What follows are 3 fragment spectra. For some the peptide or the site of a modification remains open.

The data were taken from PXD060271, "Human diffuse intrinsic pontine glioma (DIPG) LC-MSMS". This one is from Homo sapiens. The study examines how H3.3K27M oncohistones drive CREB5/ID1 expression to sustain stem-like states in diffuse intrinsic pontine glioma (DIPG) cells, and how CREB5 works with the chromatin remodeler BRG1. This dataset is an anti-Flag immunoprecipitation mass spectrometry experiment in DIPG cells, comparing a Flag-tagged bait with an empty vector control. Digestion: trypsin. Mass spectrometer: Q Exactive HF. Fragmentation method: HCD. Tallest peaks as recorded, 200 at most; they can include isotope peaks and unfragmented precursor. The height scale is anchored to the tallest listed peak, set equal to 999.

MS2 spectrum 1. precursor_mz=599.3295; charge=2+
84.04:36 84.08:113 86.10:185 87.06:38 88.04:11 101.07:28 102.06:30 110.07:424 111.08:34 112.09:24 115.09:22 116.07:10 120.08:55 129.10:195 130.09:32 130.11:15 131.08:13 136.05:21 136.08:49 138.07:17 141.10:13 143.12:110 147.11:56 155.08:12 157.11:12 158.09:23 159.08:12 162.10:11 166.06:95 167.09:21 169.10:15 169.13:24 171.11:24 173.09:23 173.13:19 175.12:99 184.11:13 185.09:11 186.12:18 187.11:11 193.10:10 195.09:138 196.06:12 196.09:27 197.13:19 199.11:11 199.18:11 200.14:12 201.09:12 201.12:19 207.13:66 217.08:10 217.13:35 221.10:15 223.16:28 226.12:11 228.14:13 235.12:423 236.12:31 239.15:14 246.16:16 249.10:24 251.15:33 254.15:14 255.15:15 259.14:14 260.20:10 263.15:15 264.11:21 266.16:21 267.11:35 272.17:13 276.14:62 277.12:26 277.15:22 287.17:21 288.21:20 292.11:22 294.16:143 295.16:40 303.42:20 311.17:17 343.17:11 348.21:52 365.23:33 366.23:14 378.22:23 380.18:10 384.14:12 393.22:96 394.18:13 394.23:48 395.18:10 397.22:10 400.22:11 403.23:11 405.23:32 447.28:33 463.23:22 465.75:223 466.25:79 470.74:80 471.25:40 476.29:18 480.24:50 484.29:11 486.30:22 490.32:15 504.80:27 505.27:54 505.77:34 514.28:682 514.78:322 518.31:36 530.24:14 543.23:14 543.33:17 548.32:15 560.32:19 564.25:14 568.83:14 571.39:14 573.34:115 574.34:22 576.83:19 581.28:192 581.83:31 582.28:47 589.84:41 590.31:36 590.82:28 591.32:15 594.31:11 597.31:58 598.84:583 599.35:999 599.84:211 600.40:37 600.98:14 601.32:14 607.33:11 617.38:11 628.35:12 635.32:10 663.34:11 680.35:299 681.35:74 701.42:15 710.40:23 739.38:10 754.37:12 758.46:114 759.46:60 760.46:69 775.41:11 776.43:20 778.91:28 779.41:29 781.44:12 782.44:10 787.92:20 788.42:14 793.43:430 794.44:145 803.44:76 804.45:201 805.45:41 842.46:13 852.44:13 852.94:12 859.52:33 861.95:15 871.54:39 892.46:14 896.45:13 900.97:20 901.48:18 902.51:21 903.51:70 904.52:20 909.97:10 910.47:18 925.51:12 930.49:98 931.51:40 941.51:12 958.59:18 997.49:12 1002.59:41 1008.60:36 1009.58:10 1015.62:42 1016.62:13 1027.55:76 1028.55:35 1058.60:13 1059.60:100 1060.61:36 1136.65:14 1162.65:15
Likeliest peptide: GIPHLVTHD[Dehydrated]AR
Conf.: 85%
Could also be: none close
Formula: C53H84N18O14
Backbone bonds with an ion: 9 of 10
What each peak is:
  86.10 immonium L/I
  110.07 immonium H
  111.08 immonium H isotope
  112.09 immonium R-NH3
  143.12 a2
  157.11 y1-H2O
  158.09 y1-NH3
  171.11 b2
  173.13 int. VT-CO
  175.12 y1
  201.12 int. VT
  207.13 int. PH-CO
  223.16 int. HL-CO
  235.12 int. PH
  236.12 int. PH isotope
  246.16 y2
  251.15 int. HL
  343.17 y3
  348.21 int. IPH
  397.22 y7++
  405.23 b4
  447.28 int. PHLV
  465.75 y8++
  466.25 y8++ isotope
  480.24 y4
  490.32 a5
  505.27 y9-H2O++
  505.77 y9-H2O++ isotope
  514.28 y9++
  514.78 y9++ isotope
  518.31 b5
  548.32 int. PHLVT
  564.25 y5-NH3
  581.28 y5
  590.82 prec-NH3++
  591.32 prec-NH3++ isotope
  617.38 b6
  680.35 y6
  681.35 y6 isotope
  793.43 y7
  794.44 y7 isotope
  930.49 y8
  1027.55 y9
  1028.55 y9 isotope

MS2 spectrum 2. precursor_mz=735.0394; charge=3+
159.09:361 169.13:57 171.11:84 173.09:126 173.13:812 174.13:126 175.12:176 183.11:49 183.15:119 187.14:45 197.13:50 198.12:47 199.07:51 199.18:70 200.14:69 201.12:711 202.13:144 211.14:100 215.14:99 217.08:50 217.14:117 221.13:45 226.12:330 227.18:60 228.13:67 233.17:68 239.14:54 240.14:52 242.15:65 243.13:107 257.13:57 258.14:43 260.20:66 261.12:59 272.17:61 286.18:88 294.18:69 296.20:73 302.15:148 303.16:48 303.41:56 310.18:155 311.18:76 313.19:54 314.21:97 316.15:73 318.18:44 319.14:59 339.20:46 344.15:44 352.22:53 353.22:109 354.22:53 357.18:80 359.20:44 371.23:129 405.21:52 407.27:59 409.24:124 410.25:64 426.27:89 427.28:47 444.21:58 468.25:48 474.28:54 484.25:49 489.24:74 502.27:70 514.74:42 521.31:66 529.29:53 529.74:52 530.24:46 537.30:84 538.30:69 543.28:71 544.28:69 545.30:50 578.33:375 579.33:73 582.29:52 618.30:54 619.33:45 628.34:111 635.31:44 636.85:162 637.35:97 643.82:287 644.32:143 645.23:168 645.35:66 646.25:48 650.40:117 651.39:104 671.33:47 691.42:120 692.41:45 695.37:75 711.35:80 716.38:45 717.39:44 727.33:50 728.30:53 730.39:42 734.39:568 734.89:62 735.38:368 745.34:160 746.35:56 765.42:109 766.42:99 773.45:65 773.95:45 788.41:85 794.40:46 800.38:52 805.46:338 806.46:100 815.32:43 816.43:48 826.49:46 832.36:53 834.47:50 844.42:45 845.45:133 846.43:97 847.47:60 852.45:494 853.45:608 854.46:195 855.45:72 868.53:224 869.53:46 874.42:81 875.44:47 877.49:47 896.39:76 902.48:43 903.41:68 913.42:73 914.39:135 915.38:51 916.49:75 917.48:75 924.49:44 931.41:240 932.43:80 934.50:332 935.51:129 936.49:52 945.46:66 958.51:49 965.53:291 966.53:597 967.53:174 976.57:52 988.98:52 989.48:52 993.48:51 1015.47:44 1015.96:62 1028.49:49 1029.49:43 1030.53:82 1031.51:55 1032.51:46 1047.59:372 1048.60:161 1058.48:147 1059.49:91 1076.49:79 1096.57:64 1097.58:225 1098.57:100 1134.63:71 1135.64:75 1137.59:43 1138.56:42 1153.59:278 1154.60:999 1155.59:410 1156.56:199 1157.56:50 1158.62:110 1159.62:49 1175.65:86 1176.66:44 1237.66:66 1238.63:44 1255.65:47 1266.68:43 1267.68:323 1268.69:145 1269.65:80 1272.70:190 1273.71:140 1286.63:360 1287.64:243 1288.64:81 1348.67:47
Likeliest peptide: VN[Deamidated]ESSLNWPQLENIGNFIK
Conf.: 75%
Could also be: VNESSLN[Deamidated]WPQLENIGNFIK - 20%
The peaks do not settle the modification site.
What each peak is (first sequence):
  159.09 immonium W
  260.20 y2
  316.15 a3
  319.14 int. GNF
  339.20 int. PQL
  344.15 b3
  357.18 int. LEN
  407.27 y3
  521.31 y4
  578.33 y5
  628.34 y11-NH3++
  636.85 y11++
  637.35 y11++ isotope
  727.33 b7-H2O
  745.34 b7
  805.46 y7
  806.46 y7 isotope
  914.39 b8-NH3
  915.38 b8-NH3 isotope
  916.49 y8-H2O
  917.48 y8-NH3
  931.41 b8
  934.50 y8
  935.51 y8 isotope
  1047.59 y9
  1048.60 y9 isotope
  1158.62 y10-NH3
  1175.65 y10
  1176.66 y10 isotope
  1272.70 y11
  1273.71 y11 isotope

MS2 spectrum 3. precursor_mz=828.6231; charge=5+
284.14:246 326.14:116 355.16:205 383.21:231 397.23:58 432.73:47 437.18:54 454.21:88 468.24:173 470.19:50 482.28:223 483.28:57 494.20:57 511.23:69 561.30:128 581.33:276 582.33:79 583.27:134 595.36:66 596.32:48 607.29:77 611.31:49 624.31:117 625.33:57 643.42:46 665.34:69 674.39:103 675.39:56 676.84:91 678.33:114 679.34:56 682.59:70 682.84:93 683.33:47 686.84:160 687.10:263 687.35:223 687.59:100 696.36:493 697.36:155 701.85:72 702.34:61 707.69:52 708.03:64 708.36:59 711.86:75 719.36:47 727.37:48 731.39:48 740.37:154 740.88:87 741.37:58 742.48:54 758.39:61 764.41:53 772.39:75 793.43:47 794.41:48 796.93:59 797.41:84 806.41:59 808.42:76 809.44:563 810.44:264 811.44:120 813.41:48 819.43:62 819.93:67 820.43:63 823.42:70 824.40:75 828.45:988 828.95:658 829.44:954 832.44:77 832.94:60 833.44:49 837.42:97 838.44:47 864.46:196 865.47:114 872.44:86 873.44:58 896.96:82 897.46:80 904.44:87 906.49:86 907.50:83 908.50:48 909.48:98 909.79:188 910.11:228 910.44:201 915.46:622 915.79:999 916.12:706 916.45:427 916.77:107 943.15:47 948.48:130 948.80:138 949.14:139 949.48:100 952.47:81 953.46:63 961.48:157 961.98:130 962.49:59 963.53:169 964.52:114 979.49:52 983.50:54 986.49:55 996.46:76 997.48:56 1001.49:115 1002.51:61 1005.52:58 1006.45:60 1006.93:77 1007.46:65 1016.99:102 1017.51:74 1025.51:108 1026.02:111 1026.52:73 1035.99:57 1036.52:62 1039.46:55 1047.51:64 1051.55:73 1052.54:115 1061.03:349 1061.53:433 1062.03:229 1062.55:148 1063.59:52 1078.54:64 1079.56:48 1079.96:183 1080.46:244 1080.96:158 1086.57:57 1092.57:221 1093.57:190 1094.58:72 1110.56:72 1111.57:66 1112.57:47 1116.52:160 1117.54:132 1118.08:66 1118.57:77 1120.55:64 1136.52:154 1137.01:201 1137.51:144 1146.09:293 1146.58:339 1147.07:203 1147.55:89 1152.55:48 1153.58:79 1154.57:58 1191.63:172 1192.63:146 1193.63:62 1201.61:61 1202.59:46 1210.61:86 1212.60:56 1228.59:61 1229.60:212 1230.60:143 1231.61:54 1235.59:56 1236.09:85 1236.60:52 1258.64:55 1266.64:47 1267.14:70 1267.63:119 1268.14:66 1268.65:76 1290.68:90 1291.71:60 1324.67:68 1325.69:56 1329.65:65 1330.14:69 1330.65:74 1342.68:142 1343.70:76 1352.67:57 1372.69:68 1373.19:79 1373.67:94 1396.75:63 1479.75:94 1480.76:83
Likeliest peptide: LDPQELLPWVVPNNQGIAQEEALH[Carbamidomethyl]LIDEMDLNGDKK
Conf.: 10%
Could also be: LDPQELLPWVVPNNQGIAQEEALHLIDE[Carbamidomethyl]MDLNGDKK - 5%; LDPQELLPWVVPNNQGIAQE[Carbamidomethyl]EALHLIDEMDLNGDKK - 5%; LDPQELLPWVVPNNQGIAQEE[Carbamidomethyl]ALHLIDEMDLNGDKK - 5%
The peaks do not settle the modification site.
What each peak is (first sequence):
  326.14 int. PNN
  355.16 int. PQE
  383.21 int. PWV
  397.23 int. LPW
  468.24 int. PQEL
  470.19 int. DPQE
  482.28 int. PWVV
  483.28 int. PWVV isotope
  561.30 y5
  581.33 int. PQELL
  582.33 int. PQELL isotope
  583.27 b5
  624.31 int. PNNQGI
  674.39 y6
  686.84 y12-H2O++
  687.35 y12-NH3++
  696.36 b6
  697.36 b6 isotope
  772.39 y7-NH3
  809.44 b7
  810.44 b7 isotope
  906.49 b8
  907.50 b8 isotope
  908.50 b8 2nd isotope
  983.50 y26+++
  1078.54 y28+++
  1092.57 b9
  1093.57 b9 isotope
  1094.58 b9 2nd isotope
  1191.63 b10
  1192.63 b10 isotope
  1193.63 b10 2nd isotope
  1290.68 b11
  1342.68 y35+++
  1372.69 y12-H2O
  1373.67 y12-NH3
  1479.75 b26-NH3++